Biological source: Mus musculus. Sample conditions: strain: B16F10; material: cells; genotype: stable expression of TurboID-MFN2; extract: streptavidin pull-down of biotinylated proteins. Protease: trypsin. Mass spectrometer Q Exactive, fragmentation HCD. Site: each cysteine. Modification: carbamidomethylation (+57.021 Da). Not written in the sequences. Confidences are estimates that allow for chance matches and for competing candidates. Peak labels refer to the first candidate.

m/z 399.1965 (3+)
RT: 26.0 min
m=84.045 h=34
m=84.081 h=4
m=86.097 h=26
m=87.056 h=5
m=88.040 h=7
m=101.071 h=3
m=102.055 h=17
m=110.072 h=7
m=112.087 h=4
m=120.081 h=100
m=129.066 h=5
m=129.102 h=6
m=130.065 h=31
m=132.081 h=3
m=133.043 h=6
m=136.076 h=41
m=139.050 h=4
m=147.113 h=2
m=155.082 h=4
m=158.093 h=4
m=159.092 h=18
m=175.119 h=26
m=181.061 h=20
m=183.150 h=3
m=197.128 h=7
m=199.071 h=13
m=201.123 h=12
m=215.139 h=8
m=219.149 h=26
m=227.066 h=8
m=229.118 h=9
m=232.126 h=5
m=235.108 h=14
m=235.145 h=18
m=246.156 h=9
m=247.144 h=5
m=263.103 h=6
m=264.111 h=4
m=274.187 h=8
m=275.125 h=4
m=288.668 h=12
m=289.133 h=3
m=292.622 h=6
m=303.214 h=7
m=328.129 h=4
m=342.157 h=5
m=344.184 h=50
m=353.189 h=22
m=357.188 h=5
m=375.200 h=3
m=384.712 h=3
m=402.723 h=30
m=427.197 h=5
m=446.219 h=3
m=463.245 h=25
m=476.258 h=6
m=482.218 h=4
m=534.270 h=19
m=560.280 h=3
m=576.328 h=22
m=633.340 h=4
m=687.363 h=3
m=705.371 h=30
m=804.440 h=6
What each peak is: 120.081 Imm-F, 344.184 y(5)-H2O++, 84.045 Imm-E-H2O, 402.723 y(6)++, 705.371 y(5), 219.149 internal FV-CO, 86.097 Imm-L/I, 175.119 y(1), 463.245 y(3), 576.328 y(4), 353.189 y(5)++, 102.055 a(1), 235.108 internal DF-CO, 201.123 internal VE-CO, 288.668 y(4)++, 229.118 internal VE, 227.066 b(2)-H2O, 88.040 Imm-D, 303.214 y(2), 476.258 y(7)++, 804.440 y(6), 263.103 internal DF, 133.043 Imm-C(cam), 232.126 y(3)++, 247.144 internal FV, 158.093 y(1)-NH3, 112.087 Imm-R-NH3, 84.081 Imm-K-NH3, 446.219 y(3)-NH3, 687.363 y(5)-H2O, 289.133 internal CK
Putative peptide: EDFVEICKR (99%)
Modified residues: only the fixed ones | Backbone bonds with an ion: 7 of 8 | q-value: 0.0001 | Protein match: Multiple myeloma tumor-associated protein 2 homolog (Mmtag2, Q99LX5) | Taxon: Mus musculus